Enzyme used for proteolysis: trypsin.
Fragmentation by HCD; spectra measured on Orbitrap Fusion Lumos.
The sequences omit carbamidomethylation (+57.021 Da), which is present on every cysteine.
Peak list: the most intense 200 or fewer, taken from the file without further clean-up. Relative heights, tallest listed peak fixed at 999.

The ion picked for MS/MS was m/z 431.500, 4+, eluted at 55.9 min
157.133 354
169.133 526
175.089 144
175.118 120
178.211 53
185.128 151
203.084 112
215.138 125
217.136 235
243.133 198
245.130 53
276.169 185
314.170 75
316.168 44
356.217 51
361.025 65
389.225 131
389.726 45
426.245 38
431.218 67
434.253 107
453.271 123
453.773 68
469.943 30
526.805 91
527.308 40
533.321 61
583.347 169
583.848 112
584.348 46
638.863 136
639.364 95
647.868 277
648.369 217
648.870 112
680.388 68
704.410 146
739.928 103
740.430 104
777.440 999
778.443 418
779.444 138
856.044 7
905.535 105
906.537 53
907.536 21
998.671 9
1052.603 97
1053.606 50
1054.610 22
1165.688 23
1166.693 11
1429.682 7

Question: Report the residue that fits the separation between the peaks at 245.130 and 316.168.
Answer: The residue matching the gap of 71.038 is alanine (A), residue mass 71.037.

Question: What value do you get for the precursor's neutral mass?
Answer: That works out to 1721.971 Da: (m/z − 1.00728) × 4.

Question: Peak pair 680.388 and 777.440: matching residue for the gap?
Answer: The residue matching the gap of 97.052 is proline (P), residue mass 97.053.

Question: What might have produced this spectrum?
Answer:
- LMALELFKPFVMKR (confidence 99%)

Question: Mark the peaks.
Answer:
- y1, 175.118
- y3, 434.253
- y4, 533.321
- y5, 680.388
- y6, 777.440
- y6++, 389.225
- y7, 905.535
- y7++, 453.271
- y8, 1052.603
- y8++, 526.805
- y9, 1165.688
- y9++, 583.347
- y10++, 647.868
- y11++, 704.410
- y11+++, 469.943
- y12++, 739.928
- b2, 245.130
- b3, 316.168
- y10-H2O++, 638.863
- a2, 217.136
- internal AL-CO, 157.133
- internal MA-CO, 175.089
- internal AL, 185.128
- internal MA, 203.084
- internal LE-CO, 215.138
- internal LE, 243.133
- internal FK, 276.169
- internal ALE, 314.170
- internal LEL, 356.217
- y6++ iso1, 389.726
- y7++ iso1, 453.773
- y8++ iso1, 527.308
- y9++ iso1, 583.848
- y9++ iso2, 584.348
- y10-H2O++ iso1, 639.364
- y10++ iso1, 648.369
- y10++ iso2, 648.870
- y12++ iso1, 740.430
- y6 iso1, 778.443
- y6 iso2, 779.444
- y7 iso1, 906.537
- y7 iso2, 907.536
- y8 iso1, 1053.606
- y8 iso2, 1054.610
- y9 iso1, 1166.693

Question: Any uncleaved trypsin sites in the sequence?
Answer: Yes: after K13 (1 in all).

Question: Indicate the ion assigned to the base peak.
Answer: Ion: y6. m/z: 777.440. Corresponds to the last 6 residues (PFVMKR), charge 1+.

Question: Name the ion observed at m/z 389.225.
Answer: m/z 389.225, ion y6++, the last 6 residues (PFVMKR), charge 2+.

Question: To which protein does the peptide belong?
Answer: DNA-directed RNA polymerase subunit beta' (rpoC, A0QS66), residues 446 to 459.